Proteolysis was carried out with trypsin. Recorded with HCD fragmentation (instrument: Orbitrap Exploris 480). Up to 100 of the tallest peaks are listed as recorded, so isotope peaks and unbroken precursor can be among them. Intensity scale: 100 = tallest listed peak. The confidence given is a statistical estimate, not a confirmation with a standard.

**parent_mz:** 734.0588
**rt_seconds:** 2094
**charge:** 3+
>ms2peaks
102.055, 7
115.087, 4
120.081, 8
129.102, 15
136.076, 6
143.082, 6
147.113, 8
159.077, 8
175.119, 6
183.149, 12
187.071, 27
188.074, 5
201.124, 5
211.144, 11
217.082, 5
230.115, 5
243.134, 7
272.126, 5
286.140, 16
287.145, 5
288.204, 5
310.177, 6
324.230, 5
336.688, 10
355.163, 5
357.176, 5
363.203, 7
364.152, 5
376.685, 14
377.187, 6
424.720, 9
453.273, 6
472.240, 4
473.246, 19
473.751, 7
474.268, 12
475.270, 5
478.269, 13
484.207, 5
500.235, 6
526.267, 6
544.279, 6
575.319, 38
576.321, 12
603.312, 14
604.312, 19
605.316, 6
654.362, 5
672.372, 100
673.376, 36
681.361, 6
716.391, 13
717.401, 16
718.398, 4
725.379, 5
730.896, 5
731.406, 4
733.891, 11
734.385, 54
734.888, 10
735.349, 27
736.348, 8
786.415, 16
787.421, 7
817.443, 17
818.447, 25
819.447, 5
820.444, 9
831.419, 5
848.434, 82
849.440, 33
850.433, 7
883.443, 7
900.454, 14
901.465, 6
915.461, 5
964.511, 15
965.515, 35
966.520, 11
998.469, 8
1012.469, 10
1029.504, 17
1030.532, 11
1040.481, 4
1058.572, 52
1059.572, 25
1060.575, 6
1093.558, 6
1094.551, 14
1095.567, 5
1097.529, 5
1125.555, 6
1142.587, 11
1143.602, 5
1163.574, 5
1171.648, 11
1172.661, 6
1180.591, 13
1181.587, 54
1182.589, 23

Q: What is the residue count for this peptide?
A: 19 residues long.

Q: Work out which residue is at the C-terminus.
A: K, lysine.

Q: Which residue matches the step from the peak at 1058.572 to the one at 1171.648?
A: The difference is 113.076, which corresponds to leucine or isoleucine (L/I), residue mass 113.084.

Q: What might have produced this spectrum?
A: KFNDVMLPIIENNPPPAYK 99%

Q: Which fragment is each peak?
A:
y6 672.372
b7 848.434
b9 1058.572
y5 575.319
y6 iso1 673.376
b7 iso1 849.440
b9 iso1 1059.572
b5 604.312
b8++ 473.246
y9 1029.504
y7 786.415
y1-H2O 129.102
y8 900.454
y4 478.269
internal LP-CO 183.149
y5 iso1 576.321
y10 1142.587
b10 1171.648
internal LP 211.144
y6++ 336.688
y9-NH3 1012.469
b7++ 424.720
a7 820.444
y1 147.113
Imm-F 120.081
y7 iso1 787.421
y8-NH3 883.443
b8++ iso1 473.751
internal IE 243.134
y3-H2O 363.203
Imm-E 102.055
y10-NH3 1125.555
b5 iso1 605.316
b10 iso1 1172.661
b9 iso2 1060.575
internal PPPAY 526.267
y8 iso1 901.465
internal PIIENN 681.361
internal PIIE 453.273
y2 310.177
Imm-Y 136.076
internal IEN 357.176
b7-NH3 831.419
internal LPI 324.230
Looks chimeric with: DAVSEFTIEGELR [z=2] - y1 175.119, b2 187.071, b3 286.140, y2 288.204, y4 474.268, y5 603.312, y6 716.391, y7 817.443, y8 964.511, y9 1093.558, y10 1180.591